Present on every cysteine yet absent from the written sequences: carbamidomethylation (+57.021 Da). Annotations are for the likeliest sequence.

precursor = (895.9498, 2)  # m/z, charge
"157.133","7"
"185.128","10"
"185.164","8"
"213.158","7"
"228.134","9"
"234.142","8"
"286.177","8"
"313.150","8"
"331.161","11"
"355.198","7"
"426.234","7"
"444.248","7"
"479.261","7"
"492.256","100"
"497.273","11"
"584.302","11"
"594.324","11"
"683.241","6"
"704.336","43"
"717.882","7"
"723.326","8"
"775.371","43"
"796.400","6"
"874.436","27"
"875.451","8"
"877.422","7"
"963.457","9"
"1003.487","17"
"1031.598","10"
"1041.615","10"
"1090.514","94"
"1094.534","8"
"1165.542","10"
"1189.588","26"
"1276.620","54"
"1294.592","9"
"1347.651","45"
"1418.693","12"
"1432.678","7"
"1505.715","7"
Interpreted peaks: a2 (157.133) | b2 (185.128) | int. AAST (331.161) | b5-H2O (426.234) | b5 (444.248) | y4 (492.256) | b6-H2O (497.273) | b7-H2O (584.302) | y6 (704.336) | y7 (775.371) | y8 (874.436) | y9 (1003.487) | y10 (1090.514) | y11 (1189.588) | y12 (1276.620) | y13 (1347.651)
Interpretation: LAASTASVSEVAPDPYGR (60%); LAASATSVSEVAPDPYGR (15%)
The peaks leave doubt about the order of one residue pair.

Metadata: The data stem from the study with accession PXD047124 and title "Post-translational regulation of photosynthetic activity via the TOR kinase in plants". Species of origin: Nicotiana benthamiana. Recorded for this sample: material: leaf; treatment: biotin labelling; time: 30 min; extract: streptavidin enrichment of biotinylated proteins. The digesting enzyme was trypsin. MS instrument: Q Exactive | fragmentation: HCD.